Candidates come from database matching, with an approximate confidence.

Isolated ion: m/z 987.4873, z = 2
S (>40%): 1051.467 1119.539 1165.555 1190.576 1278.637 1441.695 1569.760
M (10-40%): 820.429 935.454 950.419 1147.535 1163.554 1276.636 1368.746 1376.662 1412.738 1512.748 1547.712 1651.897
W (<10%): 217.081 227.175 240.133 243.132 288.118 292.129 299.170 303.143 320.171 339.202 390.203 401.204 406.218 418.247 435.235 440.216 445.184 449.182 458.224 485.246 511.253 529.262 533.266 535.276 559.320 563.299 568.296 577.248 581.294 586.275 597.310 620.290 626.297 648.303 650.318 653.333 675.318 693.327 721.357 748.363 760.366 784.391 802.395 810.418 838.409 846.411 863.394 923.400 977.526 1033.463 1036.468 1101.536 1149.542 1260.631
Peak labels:
435.235 y(3)
563.299 y(4)
650.318 y(5)
820.429 y(7)
935.454 y(8)
1119.539 y(10)
1190.576 y(11)
1376.662 y(12)
1547.712 y(14)
227.175 b(2)
784.391 b(7)
320.171 y(2)-H2O
1101.536 y(10)-H2O
581.294 b(6)-NH3
838.409 b(8)-NH3
Top candidate: LLEAGNWAPSN[Deamidated]GLSQPYR 99%
Formula: C88H132N24O28 | Error: -2.1 ppm | Explained intensity: 29% | Backbone bonds with an ion: 10 of 17 | Observed mass: 1972.960 Da

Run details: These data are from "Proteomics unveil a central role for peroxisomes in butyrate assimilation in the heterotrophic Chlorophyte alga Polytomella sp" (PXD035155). Sample species: Polytomella sp. SAG 198.80. Sample conditions: strain: SAG 198.80; material: cells; medium: HBP medium with butyrate (1 gC/L); time: exponential growth phase. The sample was digested using trypsin. The instrument was Q Exactive HF.